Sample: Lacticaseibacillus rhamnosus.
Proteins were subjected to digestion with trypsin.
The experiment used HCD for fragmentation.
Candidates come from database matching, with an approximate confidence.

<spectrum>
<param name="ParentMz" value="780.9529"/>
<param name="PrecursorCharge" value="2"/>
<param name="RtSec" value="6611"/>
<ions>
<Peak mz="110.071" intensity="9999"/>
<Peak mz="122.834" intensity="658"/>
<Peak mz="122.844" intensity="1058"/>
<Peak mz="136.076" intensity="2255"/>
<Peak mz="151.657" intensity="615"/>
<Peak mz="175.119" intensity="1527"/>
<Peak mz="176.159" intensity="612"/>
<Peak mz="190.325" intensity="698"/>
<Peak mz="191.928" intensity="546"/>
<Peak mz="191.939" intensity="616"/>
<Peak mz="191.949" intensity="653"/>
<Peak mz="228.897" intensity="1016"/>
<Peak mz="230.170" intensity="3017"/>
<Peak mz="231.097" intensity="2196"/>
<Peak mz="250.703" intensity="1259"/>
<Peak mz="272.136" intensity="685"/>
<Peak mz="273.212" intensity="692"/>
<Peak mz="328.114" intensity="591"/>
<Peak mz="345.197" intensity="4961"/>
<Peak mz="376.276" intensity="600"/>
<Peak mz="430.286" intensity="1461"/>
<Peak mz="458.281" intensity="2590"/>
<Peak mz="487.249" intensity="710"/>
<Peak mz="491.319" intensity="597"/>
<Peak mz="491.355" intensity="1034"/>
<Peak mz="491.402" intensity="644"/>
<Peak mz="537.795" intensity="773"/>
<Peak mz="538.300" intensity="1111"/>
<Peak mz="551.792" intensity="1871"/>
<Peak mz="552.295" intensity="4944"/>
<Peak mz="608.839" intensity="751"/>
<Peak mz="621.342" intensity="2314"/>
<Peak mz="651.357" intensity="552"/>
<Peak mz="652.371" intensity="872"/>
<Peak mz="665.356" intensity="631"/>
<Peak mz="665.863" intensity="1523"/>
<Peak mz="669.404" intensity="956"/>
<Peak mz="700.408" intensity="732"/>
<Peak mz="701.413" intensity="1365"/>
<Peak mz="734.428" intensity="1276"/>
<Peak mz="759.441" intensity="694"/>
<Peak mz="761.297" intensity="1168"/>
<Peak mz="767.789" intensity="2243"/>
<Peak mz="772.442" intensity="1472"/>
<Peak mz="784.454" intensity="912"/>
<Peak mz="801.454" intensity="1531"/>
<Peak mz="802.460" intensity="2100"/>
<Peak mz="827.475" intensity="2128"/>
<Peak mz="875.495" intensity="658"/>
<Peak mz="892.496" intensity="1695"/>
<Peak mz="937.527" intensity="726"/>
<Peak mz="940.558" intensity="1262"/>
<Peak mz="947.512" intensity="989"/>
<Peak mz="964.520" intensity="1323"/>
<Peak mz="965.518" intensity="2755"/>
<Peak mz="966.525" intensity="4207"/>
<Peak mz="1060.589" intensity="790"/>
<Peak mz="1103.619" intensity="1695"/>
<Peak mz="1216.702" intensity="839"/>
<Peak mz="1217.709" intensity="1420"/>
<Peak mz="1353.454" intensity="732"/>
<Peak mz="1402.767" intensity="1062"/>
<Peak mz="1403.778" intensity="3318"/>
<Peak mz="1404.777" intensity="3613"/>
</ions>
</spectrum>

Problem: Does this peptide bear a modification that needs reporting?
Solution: Yes, specifically a TMT 6/10/11-plex tag on the N-terminus.

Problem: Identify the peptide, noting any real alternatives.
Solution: (+229.16)-DIYIGTPAVINR [secure, 99%]

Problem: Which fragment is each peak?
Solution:
- 136.076: imm Y
- 175.119: y1
- 230.170: intact tag
- 272.136: y2-NH3
- 345.197: b1
- 430.286: a2
- 458.281: b2
- 621.342: b3
- 669.404: y6
- 734.428: b4
- 772.442: prec-NH3²⁺
- 827.475: y8
- 892.496: b6
- 940.558: y9
- 1060.589: b8
- 1103.619: y10
- 1216.702: y11

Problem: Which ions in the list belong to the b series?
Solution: b1, b2, b3, b4, b6 and b8.

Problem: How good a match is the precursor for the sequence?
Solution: The calculated m/z equals 780.9510; accordingly, the error equals +2.4 ppm.

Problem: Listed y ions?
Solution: y1, y6, y8, y9, y10 and y11.